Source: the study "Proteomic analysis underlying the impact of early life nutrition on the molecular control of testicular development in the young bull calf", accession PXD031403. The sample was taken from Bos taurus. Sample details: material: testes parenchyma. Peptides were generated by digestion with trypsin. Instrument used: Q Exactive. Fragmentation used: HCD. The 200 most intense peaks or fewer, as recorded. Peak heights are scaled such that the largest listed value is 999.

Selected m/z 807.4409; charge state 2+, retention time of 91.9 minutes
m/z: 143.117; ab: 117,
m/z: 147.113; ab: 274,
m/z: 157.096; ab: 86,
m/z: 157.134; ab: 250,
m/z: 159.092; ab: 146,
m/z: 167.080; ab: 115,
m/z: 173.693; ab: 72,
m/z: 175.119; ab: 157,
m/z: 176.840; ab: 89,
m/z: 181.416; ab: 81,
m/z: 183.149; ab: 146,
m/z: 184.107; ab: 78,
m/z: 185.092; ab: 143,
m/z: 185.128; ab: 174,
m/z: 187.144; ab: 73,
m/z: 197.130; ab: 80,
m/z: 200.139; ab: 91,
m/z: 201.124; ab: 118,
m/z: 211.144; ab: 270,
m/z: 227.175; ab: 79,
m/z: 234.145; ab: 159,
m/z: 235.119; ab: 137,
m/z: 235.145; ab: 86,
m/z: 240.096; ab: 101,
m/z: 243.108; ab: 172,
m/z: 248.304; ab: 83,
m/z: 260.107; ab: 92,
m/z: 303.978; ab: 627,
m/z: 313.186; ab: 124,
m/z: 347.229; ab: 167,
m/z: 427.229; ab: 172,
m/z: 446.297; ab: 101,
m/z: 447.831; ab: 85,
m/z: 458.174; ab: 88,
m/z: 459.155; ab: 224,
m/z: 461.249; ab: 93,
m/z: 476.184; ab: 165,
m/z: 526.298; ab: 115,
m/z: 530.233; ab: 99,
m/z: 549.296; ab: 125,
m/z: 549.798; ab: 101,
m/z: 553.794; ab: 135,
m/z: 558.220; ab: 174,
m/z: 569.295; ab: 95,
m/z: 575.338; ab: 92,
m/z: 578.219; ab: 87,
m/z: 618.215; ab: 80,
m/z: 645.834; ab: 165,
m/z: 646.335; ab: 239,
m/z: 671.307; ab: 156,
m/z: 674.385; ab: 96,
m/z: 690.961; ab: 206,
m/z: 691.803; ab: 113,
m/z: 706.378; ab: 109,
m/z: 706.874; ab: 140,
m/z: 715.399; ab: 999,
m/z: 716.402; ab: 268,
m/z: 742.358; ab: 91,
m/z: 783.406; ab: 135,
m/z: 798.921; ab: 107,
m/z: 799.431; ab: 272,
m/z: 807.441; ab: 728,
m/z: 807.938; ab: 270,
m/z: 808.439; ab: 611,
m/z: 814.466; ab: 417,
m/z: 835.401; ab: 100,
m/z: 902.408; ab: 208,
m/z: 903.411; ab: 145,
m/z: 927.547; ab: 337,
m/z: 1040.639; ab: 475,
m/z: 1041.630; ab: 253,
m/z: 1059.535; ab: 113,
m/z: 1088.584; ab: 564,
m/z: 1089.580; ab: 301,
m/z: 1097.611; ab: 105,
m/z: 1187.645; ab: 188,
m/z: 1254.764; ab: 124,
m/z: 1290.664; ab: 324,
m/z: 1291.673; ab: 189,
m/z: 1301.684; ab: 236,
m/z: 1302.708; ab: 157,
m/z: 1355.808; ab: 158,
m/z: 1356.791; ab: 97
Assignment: AIQNVN[+0.9840]DGILEVLSK
ID confidence: fairly confident, 95%
Chemical formula: C70H120N18O25; Calculated mass: 1612.8672 Da; Precursor error: +0.0 ppm; Backbone bonds with an ion: 9 of 14; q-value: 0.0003; Order taken from the database: A1-I2, N6-L10
Assigned peaks: 147.113: y1; 157.134: a2; 185.128: b2; 234.145: y2; 313.186: b3; 347.229: y3; 427.229: b4; 446.297: y4; 526.298: b5; 575.338: y5; 706.378: y13-18(2+); 706.874: y13-18(2+) 13C; 798.921: parent-17(2+); 807.441: parent(2+); 807.938: parent(2+) 13C; 1088.584: y10; 1089.580: y10 13C; 1187.645: y11; 1301.684: y12